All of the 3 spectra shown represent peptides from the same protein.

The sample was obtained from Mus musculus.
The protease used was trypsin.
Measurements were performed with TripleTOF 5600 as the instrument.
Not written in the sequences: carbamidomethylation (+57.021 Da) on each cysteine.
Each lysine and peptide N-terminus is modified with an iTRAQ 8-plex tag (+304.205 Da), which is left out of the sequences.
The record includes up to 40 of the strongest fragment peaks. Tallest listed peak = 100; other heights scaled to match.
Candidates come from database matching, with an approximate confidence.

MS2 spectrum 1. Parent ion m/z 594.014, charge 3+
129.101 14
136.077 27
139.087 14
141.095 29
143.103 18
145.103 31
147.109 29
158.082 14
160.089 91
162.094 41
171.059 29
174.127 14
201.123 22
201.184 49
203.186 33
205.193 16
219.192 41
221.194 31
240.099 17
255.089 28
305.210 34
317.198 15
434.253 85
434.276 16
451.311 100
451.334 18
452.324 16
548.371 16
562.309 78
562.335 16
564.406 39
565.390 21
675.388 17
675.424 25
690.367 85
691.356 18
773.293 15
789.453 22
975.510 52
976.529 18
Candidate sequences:
* EQQVADLQLK | 0.99
What each peak is: 451.311 -> y1; 690.367 -> b3; 434.253 -> b1; 562.309 -> b2; 975.510 -> b6; 564.406 -> y2; 305.210 -> cleaved tag; 675.424 -> y3-NH3; 789.453 -> b4

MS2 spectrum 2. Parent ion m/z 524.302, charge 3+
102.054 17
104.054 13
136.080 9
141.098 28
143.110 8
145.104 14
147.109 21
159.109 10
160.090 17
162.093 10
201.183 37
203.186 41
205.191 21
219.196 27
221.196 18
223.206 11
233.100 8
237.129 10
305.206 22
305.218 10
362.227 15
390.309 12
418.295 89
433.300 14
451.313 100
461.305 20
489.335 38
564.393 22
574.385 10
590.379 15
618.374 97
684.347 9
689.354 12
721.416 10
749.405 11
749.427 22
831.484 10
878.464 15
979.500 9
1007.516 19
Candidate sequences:
* LAEMEEIK | 0.99
What each peak is: 451.313 -> y1; 618.374 -> b3; 418.295 -> b1; 489.335 -> b2; 564.393 -> y2; 749.427 -> b4; 1007.516 -> b6; 102.054 -> immonium E; 878.464 -> b5; 590.379 -> a3; 104.054 -> immonium M; 390.309 -> a1; 979.500 -> a6

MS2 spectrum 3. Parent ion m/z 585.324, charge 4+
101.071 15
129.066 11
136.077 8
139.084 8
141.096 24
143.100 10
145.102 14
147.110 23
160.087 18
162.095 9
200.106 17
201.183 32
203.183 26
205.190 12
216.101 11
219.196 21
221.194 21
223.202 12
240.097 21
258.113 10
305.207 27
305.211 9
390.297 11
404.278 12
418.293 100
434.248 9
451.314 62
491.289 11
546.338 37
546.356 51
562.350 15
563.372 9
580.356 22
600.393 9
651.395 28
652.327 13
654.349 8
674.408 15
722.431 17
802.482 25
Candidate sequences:
* LQQQSSQAAQELAAEK | 0.99
What each peak is: 418.293 -> b1; 451.314 -> y1; 546.356 -> b2; 651.395 -> y3; 580.356 -> y2; 722.431 -> y4; 562.350 -> y2-H2O; 101.071 -> immonium Q; 674.408 -> b3; 390.297 -> a1; 305.211 -> cleaved tag

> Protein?
Early endosome antigen 1 (Eea1, Q8BL66).

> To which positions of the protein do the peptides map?
EQQVADLQLK (452-461), LQQQSSQAAQELAAEK (996-1011), LAEMEEIK (1126-1133).

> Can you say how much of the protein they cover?
Sequence coverage: 34/1411 residues, 2%.